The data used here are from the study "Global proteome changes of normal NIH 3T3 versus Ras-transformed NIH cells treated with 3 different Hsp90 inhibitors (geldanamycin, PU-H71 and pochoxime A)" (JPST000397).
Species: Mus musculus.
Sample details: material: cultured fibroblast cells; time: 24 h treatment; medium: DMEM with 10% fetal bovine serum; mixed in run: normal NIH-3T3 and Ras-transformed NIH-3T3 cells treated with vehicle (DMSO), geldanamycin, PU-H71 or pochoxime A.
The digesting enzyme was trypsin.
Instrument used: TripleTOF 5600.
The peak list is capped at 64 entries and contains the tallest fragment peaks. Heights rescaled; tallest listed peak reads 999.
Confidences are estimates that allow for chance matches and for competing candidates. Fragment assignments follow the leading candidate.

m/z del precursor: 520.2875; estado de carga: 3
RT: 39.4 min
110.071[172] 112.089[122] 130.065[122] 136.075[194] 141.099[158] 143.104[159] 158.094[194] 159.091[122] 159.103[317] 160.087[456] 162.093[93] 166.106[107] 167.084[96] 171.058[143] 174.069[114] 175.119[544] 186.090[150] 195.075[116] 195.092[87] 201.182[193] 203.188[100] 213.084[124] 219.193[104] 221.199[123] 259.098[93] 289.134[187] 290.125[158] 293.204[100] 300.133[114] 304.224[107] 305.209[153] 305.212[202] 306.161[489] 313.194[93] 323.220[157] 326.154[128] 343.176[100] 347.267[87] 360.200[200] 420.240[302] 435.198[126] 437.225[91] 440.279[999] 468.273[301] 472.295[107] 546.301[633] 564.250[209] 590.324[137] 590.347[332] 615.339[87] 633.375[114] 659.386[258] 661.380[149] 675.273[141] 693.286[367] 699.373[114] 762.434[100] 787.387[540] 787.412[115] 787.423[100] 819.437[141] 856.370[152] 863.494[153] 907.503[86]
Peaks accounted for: 440.279: a1; 546.301: y5; 175.119: y1; 787.387: b4; 468.273: b1; 659.386: y6; 305.212: whole tag; 360.200: y3; 158.094: y1-17; 136.075: imm(Y); 343.176: y3-17; 615.339: b2
Peptide: (itraq8)-YFGDIISVGQR (near certain)
Formula: C64[13C]7H111N18[15N]O20
Monoisotopic mass: 1557.8458 Da
Precursor mass error: -3.3 ppm
Intensity explained: 34%
Protein match: Isochorismatase domain-containing protein 1 (Isoc1, Q91V64)
Protein positions: 131-141
Protein's organism: Mus musculus
Precursor neutral mass: 1557.841 Da
Order taken from the database: G3-D4, S7-V8, G9-Q10